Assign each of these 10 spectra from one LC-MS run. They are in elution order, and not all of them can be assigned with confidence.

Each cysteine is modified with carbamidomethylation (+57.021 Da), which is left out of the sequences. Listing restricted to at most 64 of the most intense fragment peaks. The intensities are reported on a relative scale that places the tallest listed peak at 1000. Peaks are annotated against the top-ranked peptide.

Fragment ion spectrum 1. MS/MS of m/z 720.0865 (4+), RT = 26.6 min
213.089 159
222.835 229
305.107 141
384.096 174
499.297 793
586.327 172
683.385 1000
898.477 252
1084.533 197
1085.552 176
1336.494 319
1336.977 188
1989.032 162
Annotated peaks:
499.297: y4
586.327: y5 +S
683.385: y6 +P
898.477: y9 +GSA
1084.533: y11 +AD
Interpretation: GAGTNASSHLYDDDLM[Oxidation]KADGSAPSPVQR at M+1 (0.55)
Measured neutral mass: 2876.317 Da (M+1 peak)

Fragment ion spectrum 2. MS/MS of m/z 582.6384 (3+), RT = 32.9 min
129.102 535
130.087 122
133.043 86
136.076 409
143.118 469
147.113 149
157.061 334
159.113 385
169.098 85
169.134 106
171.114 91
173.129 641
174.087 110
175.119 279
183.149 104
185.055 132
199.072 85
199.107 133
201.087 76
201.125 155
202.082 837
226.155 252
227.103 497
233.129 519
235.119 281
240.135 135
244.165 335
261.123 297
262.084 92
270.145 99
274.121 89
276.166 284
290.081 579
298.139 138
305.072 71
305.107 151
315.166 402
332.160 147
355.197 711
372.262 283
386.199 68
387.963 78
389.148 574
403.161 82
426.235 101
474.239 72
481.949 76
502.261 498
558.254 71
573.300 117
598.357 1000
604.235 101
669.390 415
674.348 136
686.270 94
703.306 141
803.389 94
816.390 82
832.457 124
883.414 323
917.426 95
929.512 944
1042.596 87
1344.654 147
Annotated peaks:
147.113: y1 +K
244.165: y2 +P
372.262: y3 +K
598.357: y5 +PE
669.390: y6 +A
832.457: y7 +Y
929.512: y8 +P
1042.596: y9 +L
202.082: b2 +SN
315.166: b3 +I
604.235: b5 +CE
703.306: b6 +V
816.390: b7 +L
129.102: y1-H2O
130.087: y1-NH3
226.155: y2-H2O
185.055: b2-NH3
298.139: b3-NH3
686.270: b6-NH3
174.087: a2
332.160: int PYA
355.197: int PEK
389.148: int CEV
403.161: int ICE
426.235: int APEK
558.254: int PYAPE
133.043: immonium C(cam)
136.076: immonium Y
Interpretation: SNICEVLPYAPEKPK at M+1 (0.99)
Explained intensity: 52%
Bond coverage: 11 of 14
Protein's organism: Sordaria macrospora
Measured neutral mass: 1744.893 Da (M+1 peak)

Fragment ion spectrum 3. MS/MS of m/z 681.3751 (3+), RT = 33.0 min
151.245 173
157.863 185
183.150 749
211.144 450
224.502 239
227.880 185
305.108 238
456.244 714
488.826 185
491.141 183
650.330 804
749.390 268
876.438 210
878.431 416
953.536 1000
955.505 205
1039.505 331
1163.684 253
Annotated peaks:
953.536: y8
749.390: b8
878.431: b9 +E
183.150: int PL-CO
211.144: int PL
Interpretation: HAAELAGVEPLPVEEVPRK at M+1 (0.60)
Measured neutral mass: 2041.103 Da (M+1 peak)

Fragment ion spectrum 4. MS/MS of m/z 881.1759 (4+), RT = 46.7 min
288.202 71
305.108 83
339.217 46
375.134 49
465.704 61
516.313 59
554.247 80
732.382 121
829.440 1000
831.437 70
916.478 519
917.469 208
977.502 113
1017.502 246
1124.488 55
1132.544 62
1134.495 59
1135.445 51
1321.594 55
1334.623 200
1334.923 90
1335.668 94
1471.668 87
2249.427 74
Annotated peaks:
288.202: y2 +LR
516.313: y4 +EV
732.382: y6 +SE
829.440: y7 +P
916.478: y8 +S
1017.502: y9 +T
1124.488: b10
1334.623: b12 +PI
1471.668: b13 +H
554.247: b10-NH3²⁺
Interpretation: DPLYDHNTPAPIHPGSDTLAYNNTSPSEEVLR at M+1 (0.65); alternatively DPLYDHNTPAPIHPGSDTLAYNN[Deamidated]TSPSEEVLR (0.20)
The extra dalton could be deamidation or an isotope peak.
Protein's organism: Sordaria macrospora
Measured neutral mass: 3520.674 Da (M+1 peak)

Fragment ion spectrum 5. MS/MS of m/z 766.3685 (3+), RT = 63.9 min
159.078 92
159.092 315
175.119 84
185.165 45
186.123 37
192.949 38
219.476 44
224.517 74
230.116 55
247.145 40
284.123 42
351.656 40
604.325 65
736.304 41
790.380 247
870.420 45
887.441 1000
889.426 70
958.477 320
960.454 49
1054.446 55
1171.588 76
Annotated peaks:
175.119: y1 +R
604.325: y5
790.380: y7 +GE
887.441: y8 +P
958.477: y9 +A
1171.588: y12 +GGV
159.078: b2 +SA
230.116: b3 +A
870.420: y8-NH3
284.123: int PGE
159.092: immonium W
Interpretation: SAAWFTFNEAGGVAPGECAVVR at M+1 (0.85)
Explained intensity: 81%
Bond coverage: 8 of 21
Protein's organism: Sordaria macrospora
Measured neutral mass: 2296.084 Da (M+1 peak)

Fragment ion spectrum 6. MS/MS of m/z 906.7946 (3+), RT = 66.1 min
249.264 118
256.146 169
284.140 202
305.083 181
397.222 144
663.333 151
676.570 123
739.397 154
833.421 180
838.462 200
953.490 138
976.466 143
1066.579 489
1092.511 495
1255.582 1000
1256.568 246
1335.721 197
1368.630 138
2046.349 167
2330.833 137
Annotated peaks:
663.333: y6
833.421: y8 +GI
1092.511: y11 +GSD
1255.582: y12 +Y
739.397: b7
838.462: b8 +V
1066.579: b10 +ID
256.146: int PW-CO
284.140: int PW
397.222: int PWI
Interpretation: LPEGTQIVIDPWIYGSDGIKDESGK at M+1 (0.90)
Explained intensity: 67%
Bond coverage: 7 of 24
Protein's organism: Sordaria macrospora
Measured neutral mass: 2717.362 Da (M+1 peak)

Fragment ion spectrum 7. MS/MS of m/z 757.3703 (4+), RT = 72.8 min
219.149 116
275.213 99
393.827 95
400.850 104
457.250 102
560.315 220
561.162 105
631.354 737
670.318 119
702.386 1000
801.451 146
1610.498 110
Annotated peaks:
560.315: y5
631.354: y6 +A
702.386: y7 +A
801.451: y8 +V
670.318: b7
Interpretation: NAGQDAIITFDKDDEDTLDFVAASANIR at M+1 (0.60)
Measured neutral mass: 3025.452 Da (M+1 peak)

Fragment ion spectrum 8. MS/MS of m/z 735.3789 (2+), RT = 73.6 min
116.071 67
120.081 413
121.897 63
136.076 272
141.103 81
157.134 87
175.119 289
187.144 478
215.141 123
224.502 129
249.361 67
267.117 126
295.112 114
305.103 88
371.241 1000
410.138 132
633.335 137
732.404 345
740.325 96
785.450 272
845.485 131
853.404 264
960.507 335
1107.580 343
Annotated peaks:
175.119: y1 +R
371.241: y3 +PV
633.335: y5 +FD
732.404: y6 +V
845.485: y7 +I
960.507: y8 +D
1107.580: y9 +F
215.141: b2 +TL
187.144: a2
267.117: int M[Oxidation]F-CO
295.112: int M[Oxidation]F
410.138: int M[Oxidation]FD
120.081: immonium F
Interpretation: TLM[Oxidation]FDIVFDPVR at M+1 (0.99)
Explained intensity: 73%
Bond coverage: 8 of 11
Protein's organism: Sordaria macrospora
Measured neutral mass: 1468.743 Da (M+1 peak)

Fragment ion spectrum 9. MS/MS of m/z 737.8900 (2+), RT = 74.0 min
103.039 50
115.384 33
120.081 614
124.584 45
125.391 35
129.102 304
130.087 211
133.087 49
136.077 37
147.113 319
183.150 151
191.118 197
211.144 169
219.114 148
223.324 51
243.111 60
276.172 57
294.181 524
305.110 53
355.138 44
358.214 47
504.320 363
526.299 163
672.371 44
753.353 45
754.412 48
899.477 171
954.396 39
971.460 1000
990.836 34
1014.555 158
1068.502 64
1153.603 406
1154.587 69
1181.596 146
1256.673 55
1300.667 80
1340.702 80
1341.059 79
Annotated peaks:
147.113: y1 +K
294.181: y2 +F
504.320: y4 +PI
754.412: y6 +LD[Cation:Na]
1014.555: y8 +FI
1256.673: y10 +NQ
219.114: b2 +AF
971.460: b8
1068.502: b9 +P
1181.596: b10 +I
129.102: y1-H2O
130.087: y1-NH3
276.172: y2-H2O
191.118: a2
1153.603: a10
183.150: int PI-CO
211.144: int PI
243.111: int NQ
358.214: int PIF
120.081: immonium F
Interpretation: AFNQFILDPIFK, carrying a sodium ion in place of a proton (+21.982 Da) at an undetermined site (0.90)
Protein's organism: Sordaria macrospora
Measured neutral mass: 1473.765 Da

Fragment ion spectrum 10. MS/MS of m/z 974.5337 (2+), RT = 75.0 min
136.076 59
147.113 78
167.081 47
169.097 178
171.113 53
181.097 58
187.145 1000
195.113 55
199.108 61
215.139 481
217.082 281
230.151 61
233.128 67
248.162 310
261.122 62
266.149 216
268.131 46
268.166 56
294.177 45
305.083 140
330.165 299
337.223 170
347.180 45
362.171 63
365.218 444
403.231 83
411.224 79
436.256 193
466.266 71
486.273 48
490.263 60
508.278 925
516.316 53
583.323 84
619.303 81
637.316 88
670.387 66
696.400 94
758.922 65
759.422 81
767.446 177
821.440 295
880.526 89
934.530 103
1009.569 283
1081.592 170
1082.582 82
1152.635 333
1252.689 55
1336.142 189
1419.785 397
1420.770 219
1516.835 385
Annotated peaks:
147.113: y1 +K
248.162: y2 +T
411.224: y3 +Y
508.278: y4 +P
637.316: y5 +E
821.440: y7 +AI
934.530: y8 +I
1081.592: y9 +F
1152.635: y10 +A
1419.785: y13 +PAV
1516.835: y14 +P
758.922: y14²⁺
215.139: b2 +TL
330.165: b3 +D
230.151: y2-H2O
490.263: y4-H2O
619.303: y5-H2O
187.145: a2
169.097: int PA
171.113: int AV
181.097: int TP-H2O
195.113: int PP
199.108: int TP
217.082: int DT
233.128: int PY-CO
261.122: int PY
266.149: int PPA
268.166: int PAV
362.171: int PYT
365.218: int PPAV
403.231: int AFIA
436.256: int PPAVA
486.273: int PAVAF
583.323: int PPAVAF
136.076: immonium Y
759.422: y14²⁺+i
Interpretation: TLDTPPAVAFIAIEPYTK at M+1 (0.99)
Explained intensity: 80%
Bond coverage: 13 of 17
Protein's organism: Sordaria macrospora
Measured neutral mass: 1947.053 Da (M+1 peak)

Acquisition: Material from Sordaria macrospora was analysed. Experimental condition: genotype: wild type; medium: SWG medium. For digestion, trypsin was used. The peptide ions were fragmented by HCD; the mass spectrometer was Q Exactive HF.